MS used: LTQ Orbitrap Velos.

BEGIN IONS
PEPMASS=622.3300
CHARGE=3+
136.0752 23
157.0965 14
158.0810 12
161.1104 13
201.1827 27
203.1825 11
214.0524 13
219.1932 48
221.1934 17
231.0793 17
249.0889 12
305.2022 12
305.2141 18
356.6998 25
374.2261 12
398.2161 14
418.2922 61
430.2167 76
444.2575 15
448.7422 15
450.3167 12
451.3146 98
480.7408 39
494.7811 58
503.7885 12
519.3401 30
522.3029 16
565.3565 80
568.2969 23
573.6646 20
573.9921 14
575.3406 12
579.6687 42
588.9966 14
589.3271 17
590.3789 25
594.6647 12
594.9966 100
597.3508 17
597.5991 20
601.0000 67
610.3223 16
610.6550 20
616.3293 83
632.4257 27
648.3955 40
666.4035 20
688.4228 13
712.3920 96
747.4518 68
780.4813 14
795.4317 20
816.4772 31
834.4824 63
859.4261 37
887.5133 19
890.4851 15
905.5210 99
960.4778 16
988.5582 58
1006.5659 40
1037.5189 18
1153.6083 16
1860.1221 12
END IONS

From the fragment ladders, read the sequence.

The precursor, m/z 622.3300 with charge state 3+, has neutral mass 1863.968 Da.

Series: y; read from: C-terminus; start: water plus a proton (19.018):
y1 451.3146: +432.2968 = K(+304.21)
y2 565.3565: +114.0419 = N
y3 712.3920: +147.0355 = M(+15.99)
y4 859.4261: +147.0341 = M(+15.99)
y5 960.4778: +101.0517 = T
Remainder from the last y ion to MH+: 904.50 = an open gap

b ions: N-terminus first, starting mass one proton (1.007):
b1 418.2922: +417.2849 = L/I with the terminal +304.21
b2 519.3401: +101.0479 = T
b3 632.4257: +113.0856 = L/I
b4 747.4518: +115.0261 = D
b5 834.4824: +87.0306 = S
b6 905.5210: +71.0386 = A
b7 1006.5659: +101.0449 = T
b8 1153.6083: +147.0424 = M(+15.99)
Subtract the last b ion from the whole peptide (MH+, less water): 693.36 = an open gap

It matches [iTRAQ8plex]-ITLDSATM[Oxidation]M[Oxidation]NK[iTRAQ8plex], which is 1863.990 Da by calculation. The steps do not tell L from I, so the letters chosen there are not shown by the ladders.

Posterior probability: 99%
Matched peaks: 451.3146 = y1 +K[iTRAQ8plex], 565.3565 = y2 +N, 712.3920 = y3 +M[Oxidation], 356.6998 = y3 2+, 859.4261 = y4 +M[Oxidation], 430.2167 = y4 2+, 960.4778 = y5 +T, 480.7408 = y5 2+, 418.2922 = b1 +[iTRAQ8plex]-I, 519.3401 = b2 +T, 632.4257 = b3 +L, 747.4518 = b4 +D, 834.4824 = b5 +S, 905.5210 = b6 +A, 1006.5659 = b7 +T, 1153.6083 = b8 +M[Oxidation], 648.3955 = y3-CH4SO, 795.4317 = y4-CH4SO, 398.2161 = y4-CH4SO 2+, 448.7422 = y5-CH4SO 2+, 816.4772 = b5-H2O, 887.5133 = b6-H2O, 988.5582 = b7-H2O, 601.0000 = precursor-CH4SO 3+, 616.3293 = precursor-H2O 3+, 231.0793 = internal-TM[Oxidation]-H2O, 249.0889 = internal-TM[Oxidation], 305.2141 = intact tag